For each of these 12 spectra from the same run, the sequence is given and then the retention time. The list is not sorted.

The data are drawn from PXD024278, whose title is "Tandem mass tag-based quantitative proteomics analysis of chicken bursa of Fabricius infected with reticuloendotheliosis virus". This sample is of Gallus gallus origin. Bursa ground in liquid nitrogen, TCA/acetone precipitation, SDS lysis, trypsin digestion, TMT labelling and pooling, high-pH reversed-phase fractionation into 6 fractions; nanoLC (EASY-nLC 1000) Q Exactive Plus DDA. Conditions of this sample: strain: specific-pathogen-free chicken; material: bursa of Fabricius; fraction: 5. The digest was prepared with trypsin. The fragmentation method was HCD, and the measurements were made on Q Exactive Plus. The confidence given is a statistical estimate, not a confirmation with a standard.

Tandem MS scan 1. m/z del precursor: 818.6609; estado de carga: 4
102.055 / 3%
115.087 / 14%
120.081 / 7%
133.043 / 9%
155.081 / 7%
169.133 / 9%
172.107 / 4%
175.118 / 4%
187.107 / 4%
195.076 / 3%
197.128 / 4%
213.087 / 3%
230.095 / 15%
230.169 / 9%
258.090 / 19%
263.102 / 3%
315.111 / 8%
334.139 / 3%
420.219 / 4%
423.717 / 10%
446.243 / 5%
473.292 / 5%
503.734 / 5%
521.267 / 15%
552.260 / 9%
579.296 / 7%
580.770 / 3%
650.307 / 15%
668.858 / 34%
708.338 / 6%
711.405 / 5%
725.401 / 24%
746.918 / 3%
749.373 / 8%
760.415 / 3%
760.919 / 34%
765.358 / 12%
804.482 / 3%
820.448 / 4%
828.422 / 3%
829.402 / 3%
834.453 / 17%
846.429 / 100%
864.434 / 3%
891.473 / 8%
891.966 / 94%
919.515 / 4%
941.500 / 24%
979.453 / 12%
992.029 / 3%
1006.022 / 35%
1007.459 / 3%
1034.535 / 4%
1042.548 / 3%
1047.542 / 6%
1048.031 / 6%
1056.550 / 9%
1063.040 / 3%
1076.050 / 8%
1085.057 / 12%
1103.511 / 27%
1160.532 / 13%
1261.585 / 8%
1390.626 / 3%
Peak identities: y8 = 846.429, b12^2 = 891.966, b14^2 = 1006.022, b10^2 = 760.919, b8^2 = 668.858, y10 = 1103.511, b9^2 = 725.401, b13^2 = 941.500, PC(+57.02) internal = 258.090, b11^2 = 834.453, y6 = 650.307, PC(+57.02)-CO internal = 230.095, y5 = 521.267, y11 = 1160.532, b16^2 = 1085.057, b7 = 979.453, b5 = 765.358, y8^2 = 423.717, y10^2 = 552.260, whole tag = 230.169, b15^2 = 1056.550, imm C(cam) = 133.043, PV-CO internal = 169.133, b16-H2O^2 = 1076.050, y12 = 1261.585, GPC(+57.02) internal = 315.111, y7 = 749.373, imm F = 120.081, b3 = 579.296, GP internal = 155.081, b4 = 708.338, b15-H2O^2 = 1047.542, b15-NH3^2 = 1048.031, y9^2 = 503.734, DK(+229.16) internal = 473.292, y4 = 420.219, PV internal = 197.128, y1 = 175.118, imm E = 102.055, FD internal = 263.102, AFD internal = 334.139, y8-NH3 = 829.402, y8-H2O = 828.422, b6 = 864.434, y13 = 1390.626, y11^2 = 580.770
Best hit: (+229.16)-GYEEGVDK(+229.16)LAFDVETGPC(+57.02)PVETSGTR
Estimated probability: 0.99
Not ruled out: nothing close
RT (min): 27.4

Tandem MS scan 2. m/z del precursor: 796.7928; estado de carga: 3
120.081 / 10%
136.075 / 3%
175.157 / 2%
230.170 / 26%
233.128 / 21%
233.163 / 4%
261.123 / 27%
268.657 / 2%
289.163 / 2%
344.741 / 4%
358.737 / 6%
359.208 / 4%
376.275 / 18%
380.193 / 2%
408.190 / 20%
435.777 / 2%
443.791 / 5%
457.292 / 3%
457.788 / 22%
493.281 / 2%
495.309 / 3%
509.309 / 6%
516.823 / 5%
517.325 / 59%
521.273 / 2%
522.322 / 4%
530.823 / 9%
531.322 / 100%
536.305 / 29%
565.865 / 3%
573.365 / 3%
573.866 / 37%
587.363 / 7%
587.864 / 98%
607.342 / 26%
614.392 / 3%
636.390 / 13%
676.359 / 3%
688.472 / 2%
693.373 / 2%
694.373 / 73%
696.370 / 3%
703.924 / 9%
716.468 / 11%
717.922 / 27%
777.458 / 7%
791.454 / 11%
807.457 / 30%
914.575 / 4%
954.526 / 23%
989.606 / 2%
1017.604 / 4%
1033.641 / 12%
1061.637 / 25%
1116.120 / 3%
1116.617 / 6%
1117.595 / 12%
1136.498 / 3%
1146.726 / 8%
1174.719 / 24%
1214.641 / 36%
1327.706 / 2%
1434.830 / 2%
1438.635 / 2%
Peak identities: b5^2 = 531.322, b6^2 = 587.864, y4 = 694.373, y8 = 1214.641, y5 = 807.457, y2 = 536.305, b8^2 = 717.922, PY internal = 261.123, whole tag = 230.170, y3 = 607.342, b5 = 1061.637, b6 = 1174.719, y6 = 954.526, b4^2 = 457.788, PY-CO internal = 233.128, PYF internal = 408.190, y1 = 376.275, b7^2 = 636.390, y7 = 1117.595, a5 = 1033.641, b2 = 716.468, b9^2 = 791.454, imm F = 120.081, a6 = 1146.726, b2^2 = 358.737, b5-H2O^2 = 522.322, b1 = 359.208, b4 = 914.575, imm Y = 136.075, y4-H2O = 676.359, b8 = 1434.830, FIPY internal = 521.273, a2 = 688.472, y2^2 = 268.657
Best hit: (+229.16)-EK(+229.16)PTFIPYFISAC(+57.02)K(+229.16)
Estimated probability: 0.99
Not ruled out: nothing close
RT (min): 30.6

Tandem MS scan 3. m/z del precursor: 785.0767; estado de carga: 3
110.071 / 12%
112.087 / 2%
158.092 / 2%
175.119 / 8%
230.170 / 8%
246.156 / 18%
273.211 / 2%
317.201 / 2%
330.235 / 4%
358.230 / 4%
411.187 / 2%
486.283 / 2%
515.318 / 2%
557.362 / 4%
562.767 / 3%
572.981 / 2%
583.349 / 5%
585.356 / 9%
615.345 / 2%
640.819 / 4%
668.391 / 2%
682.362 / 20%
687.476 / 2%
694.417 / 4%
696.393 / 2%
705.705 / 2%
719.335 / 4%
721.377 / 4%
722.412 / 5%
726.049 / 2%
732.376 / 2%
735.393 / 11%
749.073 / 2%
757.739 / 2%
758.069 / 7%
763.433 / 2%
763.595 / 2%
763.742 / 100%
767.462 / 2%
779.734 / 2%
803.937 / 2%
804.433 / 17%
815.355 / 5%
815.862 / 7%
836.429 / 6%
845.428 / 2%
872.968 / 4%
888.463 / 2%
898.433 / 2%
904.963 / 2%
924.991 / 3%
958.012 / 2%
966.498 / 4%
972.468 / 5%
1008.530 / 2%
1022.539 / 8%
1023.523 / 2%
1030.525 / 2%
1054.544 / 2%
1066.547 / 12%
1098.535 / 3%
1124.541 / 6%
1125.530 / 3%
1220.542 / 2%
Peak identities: parent-CH4SO^3 = 763.742, y6 = 682.362, y2 = 246.156, imm H = 110.071, y1 = 175.119, whole tag = 230.170, b12^2 = 836.429, y10 = 1124.541, b1 = 358.230, a1 = 330.235, y11^2 = 640.819, y16^2 = 924.991, y10^2 = 562.767, b5-CH4SO = 767.462, y8 = 898.433, b16^2 = 1054.544, b13^2 = 904.963, b8^2 = 615.345, imm R-NH3 = 112.087, b4-CH4SO = 668.391, y1-NH3 = 158.092
Best hit: (+229.16)-QM(+15.99)QVVLERPETDHVAEAR
Estimated probability: 0.99
Not ruled out: nothing close
RT (min): 13.6

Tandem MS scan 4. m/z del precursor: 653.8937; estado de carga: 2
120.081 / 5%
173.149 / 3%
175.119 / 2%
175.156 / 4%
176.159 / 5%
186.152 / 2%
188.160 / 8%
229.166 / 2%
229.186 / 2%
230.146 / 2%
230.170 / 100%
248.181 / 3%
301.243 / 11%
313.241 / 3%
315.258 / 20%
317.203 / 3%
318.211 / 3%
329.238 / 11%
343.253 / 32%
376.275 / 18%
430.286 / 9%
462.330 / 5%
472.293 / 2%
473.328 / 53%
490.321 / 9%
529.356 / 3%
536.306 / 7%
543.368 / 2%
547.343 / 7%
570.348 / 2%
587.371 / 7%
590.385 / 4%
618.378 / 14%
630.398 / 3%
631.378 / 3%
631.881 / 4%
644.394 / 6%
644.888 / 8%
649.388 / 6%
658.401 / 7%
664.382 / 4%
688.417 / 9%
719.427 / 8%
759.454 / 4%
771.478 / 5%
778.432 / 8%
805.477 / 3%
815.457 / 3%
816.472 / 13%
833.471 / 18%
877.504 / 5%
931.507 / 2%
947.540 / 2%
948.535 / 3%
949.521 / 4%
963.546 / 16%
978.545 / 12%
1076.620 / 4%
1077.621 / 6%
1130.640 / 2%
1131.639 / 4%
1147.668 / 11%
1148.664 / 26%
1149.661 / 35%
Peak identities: whole tag = 230.170, y1 = 376.275, y6 = 978.545, b1 = 329.238, a1 = 301.243, b2 = 430.286, parent-H2O^2 = 644.888, y4 = 778.432, b4 = 658.401, y2 = 536.306, y3 = 649.388, y5 = 877.504, b5 = 771.478, y3-H2O = 631.378, a4 = 630.398, b3 = 529.356, b6 = 931.507
Best hit: (+229.16)-VTVELC(+57.02)K(+229.16)
Estimated probability: 0.99
Not ruled out: nothing close
RT (min): 22.5

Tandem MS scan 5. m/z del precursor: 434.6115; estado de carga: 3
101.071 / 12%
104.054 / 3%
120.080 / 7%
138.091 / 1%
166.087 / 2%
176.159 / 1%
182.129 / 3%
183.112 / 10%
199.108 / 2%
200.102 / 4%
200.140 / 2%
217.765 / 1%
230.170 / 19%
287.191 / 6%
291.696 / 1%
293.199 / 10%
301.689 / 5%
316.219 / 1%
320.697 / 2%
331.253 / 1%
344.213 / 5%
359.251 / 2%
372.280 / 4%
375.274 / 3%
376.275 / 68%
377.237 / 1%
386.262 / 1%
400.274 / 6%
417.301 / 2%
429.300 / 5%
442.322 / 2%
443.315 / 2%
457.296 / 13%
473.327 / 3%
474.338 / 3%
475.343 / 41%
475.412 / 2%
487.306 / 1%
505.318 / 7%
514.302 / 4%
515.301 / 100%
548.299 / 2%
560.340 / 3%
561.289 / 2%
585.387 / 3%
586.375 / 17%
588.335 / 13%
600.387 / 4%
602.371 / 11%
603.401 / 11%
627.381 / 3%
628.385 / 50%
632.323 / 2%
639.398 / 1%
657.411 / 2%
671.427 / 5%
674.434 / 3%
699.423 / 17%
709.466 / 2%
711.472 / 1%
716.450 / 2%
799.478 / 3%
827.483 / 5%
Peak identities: b3 = 515.301, y1 = 376.275, b4 = 628.385, y2 = 475.343, whole tag = 230.170, y3-NH3 = 586.375, b5 = 699.423, imm Q = 101.071, y3 = 603.401, b2 = 400.274, b1 = 287.191, b6 = 827.483, a5 = 671.427, a2 = 372.280, a4 = 600.387, AQ internal = 200.102, y3-H2O = 585.387, y4 = 674.434, y4-NH3 = 657.411, y1-NH3 = 359.251, a3 = 487.306
Best hit: (+229.16)-GIDLAQVK(+229.16)
Estimated probability: 0.99
Not ruled out: nothing close
RT (min): 23.9

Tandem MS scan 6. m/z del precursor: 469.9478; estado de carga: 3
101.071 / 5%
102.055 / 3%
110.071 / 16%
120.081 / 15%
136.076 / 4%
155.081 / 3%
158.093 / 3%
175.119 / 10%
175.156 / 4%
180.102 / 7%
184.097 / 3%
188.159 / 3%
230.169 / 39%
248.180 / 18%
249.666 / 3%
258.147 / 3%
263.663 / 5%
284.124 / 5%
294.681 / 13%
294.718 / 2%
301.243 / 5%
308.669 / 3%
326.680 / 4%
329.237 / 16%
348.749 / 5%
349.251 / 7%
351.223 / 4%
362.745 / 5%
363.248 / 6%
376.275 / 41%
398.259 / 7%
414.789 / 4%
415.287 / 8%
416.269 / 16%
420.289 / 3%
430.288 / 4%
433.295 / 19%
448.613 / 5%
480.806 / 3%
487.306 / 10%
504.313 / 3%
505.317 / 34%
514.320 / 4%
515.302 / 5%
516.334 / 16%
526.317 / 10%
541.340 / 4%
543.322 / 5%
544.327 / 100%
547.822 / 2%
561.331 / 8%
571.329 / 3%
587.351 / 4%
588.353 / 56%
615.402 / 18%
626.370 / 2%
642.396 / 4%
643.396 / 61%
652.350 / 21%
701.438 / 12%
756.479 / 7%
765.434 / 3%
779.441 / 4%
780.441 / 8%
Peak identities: b3 = 544.327, b4 = 643.396, y3-CH4SO = 588.353, y1 = 376.275, whole tag = 230.169, y2 = 505.317, y3 = 652.350, a4 = 615.402, b1 = 329.237, b2 = 416.269, a3 = 516.334, y3-CH4SO^2 = 294.681, y4-CH4SO = 701.438, y2-H2O = 487.306, b3-H2O = 526.317, b5 = 756.479, b2-H2O = 398.259, a1 = 301.243, imm Q = 101.071, parent-CH4SO^3 = 448.613, y3^2 = 326.680, imm E = 102.055, y4 = 765.434, b4-NH3 = 626.370
Best hit: (+229.16)-VSQVIM(+15.99)EK(+229.16)
Estimated probability: 0.99
Not ruled out: nothing close
RT (min): 19.6

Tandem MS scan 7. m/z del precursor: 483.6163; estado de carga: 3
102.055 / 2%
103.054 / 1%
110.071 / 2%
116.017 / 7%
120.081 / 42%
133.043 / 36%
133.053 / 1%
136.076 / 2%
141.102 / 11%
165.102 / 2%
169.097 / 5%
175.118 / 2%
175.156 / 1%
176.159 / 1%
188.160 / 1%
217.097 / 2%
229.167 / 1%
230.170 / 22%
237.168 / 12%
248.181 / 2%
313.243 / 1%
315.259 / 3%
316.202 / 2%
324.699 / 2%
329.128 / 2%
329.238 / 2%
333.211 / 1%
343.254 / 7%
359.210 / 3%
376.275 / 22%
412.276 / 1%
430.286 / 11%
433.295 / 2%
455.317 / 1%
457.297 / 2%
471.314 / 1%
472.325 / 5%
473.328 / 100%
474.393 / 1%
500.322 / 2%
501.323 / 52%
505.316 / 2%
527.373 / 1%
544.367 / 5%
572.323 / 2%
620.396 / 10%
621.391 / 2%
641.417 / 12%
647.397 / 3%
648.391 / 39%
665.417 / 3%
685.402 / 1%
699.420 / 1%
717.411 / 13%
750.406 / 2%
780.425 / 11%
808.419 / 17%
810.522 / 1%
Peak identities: y2 = 473.328, b3 = 501.323, imm F = 120.081, b4 = 648.391, imm C(cam) = 133.043, whole tag = 230.170, y1 = 376.275, b5 = 808.419, y2^2 = 237.168, y4 = 641.417, a5 = 780.425, PA-CO internal = 141.102, b2 = 430.286, a4 = 620.396, b1 = 343.254, y3 = 544.367, PA internal = 169.097, a1 = 315.259, C(+57.02)PA internal = 329.128, y2-H2O = 455.317, b2-H2O = 412.276
Best hit: (+229.16)-LSAFC(+57.02)PAPK(+229.16)
Estimated probability: 0.99
Not ruled out: nothing close
RT (min): 24.4

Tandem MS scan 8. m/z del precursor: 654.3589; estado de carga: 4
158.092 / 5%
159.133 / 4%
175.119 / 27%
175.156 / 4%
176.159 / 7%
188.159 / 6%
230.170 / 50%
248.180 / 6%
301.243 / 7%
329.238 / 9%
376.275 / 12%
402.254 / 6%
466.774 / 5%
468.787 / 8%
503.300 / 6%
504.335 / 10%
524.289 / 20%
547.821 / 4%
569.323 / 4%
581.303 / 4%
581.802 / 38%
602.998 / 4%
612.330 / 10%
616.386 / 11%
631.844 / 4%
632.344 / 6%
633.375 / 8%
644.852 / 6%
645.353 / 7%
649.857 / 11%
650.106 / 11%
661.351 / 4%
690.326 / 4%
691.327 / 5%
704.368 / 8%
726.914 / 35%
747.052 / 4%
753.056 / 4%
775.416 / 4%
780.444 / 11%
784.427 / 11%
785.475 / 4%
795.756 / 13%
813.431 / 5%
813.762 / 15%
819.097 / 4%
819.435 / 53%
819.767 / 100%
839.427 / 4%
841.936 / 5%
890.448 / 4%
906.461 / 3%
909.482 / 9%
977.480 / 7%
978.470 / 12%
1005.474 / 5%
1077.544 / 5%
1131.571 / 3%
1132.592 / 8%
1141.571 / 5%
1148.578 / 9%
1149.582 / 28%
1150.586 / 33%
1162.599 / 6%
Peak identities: whole tag = 230.170, b6^2 = 581.802, y7^2 = 726.914, b5^2 = 524.289, y1 = 376.275, parent-NH3^4 = 650.106, parent-H2O^4 = 649.857, y8^2 = 784.427, y4 = 780.444, y2 = 504.335, b9^3 = 612.330, y5 = 909.482, b11^3 = 704.368, y3 = 633.375, b3^2 = 402.254, b6 = 1162.599, y9^2 = 841.936, b4^2 = 466.774, b12^3 = 747.052, y8-H2O^2 = 775.416, b10^3 = 661.351, y10^2 = 906.461
Best hit: (+229.16)-SK(+229.16)EEDDWK(+229.16)EFEQK(+229.16)
Estimated probability: 0.99
Not ruled out: nothing close
RT (min): 20.0

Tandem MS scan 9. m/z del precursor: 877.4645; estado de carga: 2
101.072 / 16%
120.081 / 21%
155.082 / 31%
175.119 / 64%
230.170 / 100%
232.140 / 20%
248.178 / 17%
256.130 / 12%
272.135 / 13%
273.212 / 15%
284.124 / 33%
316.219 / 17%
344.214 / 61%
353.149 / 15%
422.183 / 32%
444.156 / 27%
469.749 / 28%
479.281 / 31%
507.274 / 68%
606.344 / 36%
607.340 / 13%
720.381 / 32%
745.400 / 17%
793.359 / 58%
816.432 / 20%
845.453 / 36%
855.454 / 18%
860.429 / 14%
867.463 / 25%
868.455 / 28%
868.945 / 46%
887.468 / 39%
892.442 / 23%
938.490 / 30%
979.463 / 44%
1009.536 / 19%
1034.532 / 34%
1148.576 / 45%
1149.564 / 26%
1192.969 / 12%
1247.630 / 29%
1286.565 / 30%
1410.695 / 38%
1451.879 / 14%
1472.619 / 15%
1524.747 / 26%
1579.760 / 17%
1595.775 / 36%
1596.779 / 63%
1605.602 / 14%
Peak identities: whole tag = 230.170, b2 = 507.274, y1 = 175.119, b1 = 344.214, parent-NH3^2 = 868.945, y10 = 1148.576, y8 = 887.468, y12 = 1410.695, b3 = 606.344, y9 = 1034.532, b4 = 720.381, a2 = 479.281, b6 = 938.490, y11 = 1247.630, parent-H2O^2 = 868.455, b5 = 867.463, imm F = 120.081, y7 = 816.432, b7 = 1009.536, y6 = 745.400, a1 = 316.219, imm Q = 101.072, y2-NH3 = 272.135
Best hit: (+229.16)-NYVNFAATQVQNR
Estimated probability: 0.99
Not ruled out: nothing close
RT (min): 20.7

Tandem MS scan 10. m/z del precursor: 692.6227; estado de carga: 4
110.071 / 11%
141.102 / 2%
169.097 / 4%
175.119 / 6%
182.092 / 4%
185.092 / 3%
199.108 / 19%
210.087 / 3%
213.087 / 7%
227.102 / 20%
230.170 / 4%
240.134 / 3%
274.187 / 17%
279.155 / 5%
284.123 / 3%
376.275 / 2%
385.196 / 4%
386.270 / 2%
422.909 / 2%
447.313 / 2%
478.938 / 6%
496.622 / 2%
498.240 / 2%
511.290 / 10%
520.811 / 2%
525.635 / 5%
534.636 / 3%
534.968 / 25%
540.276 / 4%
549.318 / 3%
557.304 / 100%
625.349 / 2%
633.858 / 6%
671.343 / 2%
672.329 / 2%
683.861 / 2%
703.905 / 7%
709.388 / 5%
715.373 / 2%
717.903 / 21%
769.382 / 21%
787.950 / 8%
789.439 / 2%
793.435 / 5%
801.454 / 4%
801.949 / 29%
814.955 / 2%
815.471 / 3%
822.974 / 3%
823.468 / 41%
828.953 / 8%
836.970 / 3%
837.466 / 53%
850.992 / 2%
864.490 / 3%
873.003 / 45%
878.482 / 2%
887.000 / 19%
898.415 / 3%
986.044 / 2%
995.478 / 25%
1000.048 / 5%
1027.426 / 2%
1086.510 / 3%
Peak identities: y5 = 557.304, b15^2 = 837.466, b14^2 = 801.949, b14^3 = 534.968, y9 = 995.478, b12^2 = 717.903, y7 = 769.382, PE internal = 227.102, b16^2 = 887.000, TP internal = 199.108, y2 = 274.187, b13^3 = 511.290, b15-NH3^2 = 828.953, PD internal = 213.087, b10^2 = 633.858, y1 = 175.119, b12^3 = 478.938, b18^2 = 1000.048, b12-NH3^2 = 709.388, y5^2 = 279.155, b14-NH3^2 = 793.435, PA internal = 169.097, y7^2 = 385.196, whole tag = 230.170, y5-NH3 = 540.276, PGE internal = 284.123, PS internal = 185.092, APA internal = 240.134, y9^2 = 498.240, y6 = 672.329, b16-NH3^2 = 878.482, b10^3 = 422.909, b1 = 386.270, b8^2 = 520.811, PA-CO internal = 141.102, b10-NH3^2 = 625.349
Best hit: (+229.16)-RATPSAARPEPAPAAVPEPDPGEVR
Estimated probability: 0.99
Not ruled out: nothing close
RT (min): 15.1

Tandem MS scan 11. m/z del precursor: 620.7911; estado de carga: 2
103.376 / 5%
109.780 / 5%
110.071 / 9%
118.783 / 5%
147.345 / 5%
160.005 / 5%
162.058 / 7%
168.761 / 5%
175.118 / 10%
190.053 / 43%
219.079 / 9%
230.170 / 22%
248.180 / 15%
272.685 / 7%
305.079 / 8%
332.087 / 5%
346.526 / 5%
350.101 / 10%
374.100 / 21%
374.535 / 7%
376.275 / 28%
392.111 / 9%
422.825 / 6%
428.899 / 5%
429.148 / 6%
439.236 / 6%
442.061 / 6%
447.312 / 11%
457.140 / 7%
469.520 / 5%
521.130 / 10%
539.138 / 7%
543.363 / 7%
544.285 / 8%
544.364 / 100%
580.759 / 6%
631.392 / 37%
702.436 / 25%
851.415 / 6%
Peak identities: y3 = 544.364, b1 = 190.053, y4 = 631.392, y1 = 376.275, y5 = 702.436, whole tag = 230.170, b3-H2O = 374.100, y2 = 447.312, b4-H2O = 521.130, DSM(+15.99) internal = 350.101, M(+15.99)A internal = 219.079, b3 = 392.111, b2 = 305.079, a1 = 162.058
Best hit: (+42.01)-M(+15.99)DSM(+15.99)ASPAK(+229.16)
Estimated probability: 0.99
Not ruled out: nothing close
RT (min): 10.4

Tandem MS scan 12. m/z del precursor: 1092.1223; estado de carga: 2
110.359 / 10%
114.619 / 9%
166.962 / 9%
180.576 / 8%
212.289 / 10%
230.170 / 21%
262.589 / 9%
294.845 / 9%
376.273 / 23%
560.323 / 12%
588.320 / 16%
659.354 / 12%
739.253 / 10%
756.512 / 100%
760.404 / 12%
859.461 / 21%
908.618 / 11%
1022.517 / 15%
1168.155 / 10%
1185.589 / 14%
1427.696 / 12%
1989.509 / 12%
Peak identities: y5 = 756.512, y1 = 376.273, whole tag = 230.170, b7 = 859.461, b4 = 588.320, b8 = 1022.517, b9 = 1185.589, b6 = 760.404, b5 = 659.354, b11 = 1427.696, a4 = 560.323
Best hit: (+229.16)-DSGVATVYYEIPGLLK(+229.16)
Estimated probability: 0.99
Not ruled out: nothing close
RT (min): 33.8